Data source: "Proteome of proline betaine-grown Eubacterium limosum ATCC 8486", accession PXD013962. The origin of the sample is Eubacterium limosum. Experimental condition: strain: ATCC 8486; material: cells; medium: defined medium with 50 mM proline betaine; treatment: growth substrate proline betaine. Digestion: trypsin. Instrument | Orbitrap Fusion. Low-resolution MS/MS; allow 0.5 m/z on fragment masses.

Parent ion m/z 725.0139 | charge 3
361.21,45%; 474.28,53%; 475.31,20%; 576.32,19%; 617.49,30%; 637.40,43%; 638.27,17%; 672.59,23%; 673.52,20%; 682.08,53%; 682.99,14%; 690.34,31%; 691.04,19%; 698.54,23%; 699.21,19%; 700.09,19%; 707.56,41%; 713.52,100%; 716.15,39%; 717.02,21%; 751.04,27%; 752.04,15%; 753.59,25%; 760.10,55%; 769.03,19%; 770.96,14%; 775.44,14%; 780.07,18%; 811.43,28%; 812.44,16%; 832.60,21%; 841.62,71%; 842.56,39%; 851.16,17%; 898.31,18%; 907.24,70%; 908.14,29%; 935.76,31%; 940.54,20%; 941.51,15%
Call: ELYQVEDKEVESSYIGER (prob. 90%)
Calculated monoisotopic mass: 2172.0223 Da | Mass error: -1.1 ppm | Intensity explained: 39% | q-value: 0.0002 | Protein match: Transcriptional repressor NrdR (nrdR, A0A0U3FXB8)
Fragment ions: {"907.24": "b15^2+", "474.28": "y4", "682.08": "b11^2+ or y17^3+", "361.21": "y3", "637.40": "y5", "935.76": "b16^2+", "617.49": "b10^2+", "811.43": "y7", "475.31": "y4 iso1", "940.54": "y8", "769.03": "b13^2+", "638.27": "y5 iso1", "812.44": "y7 iso1", "941.51": "y8 iso1", "770.96": "y13^2+"}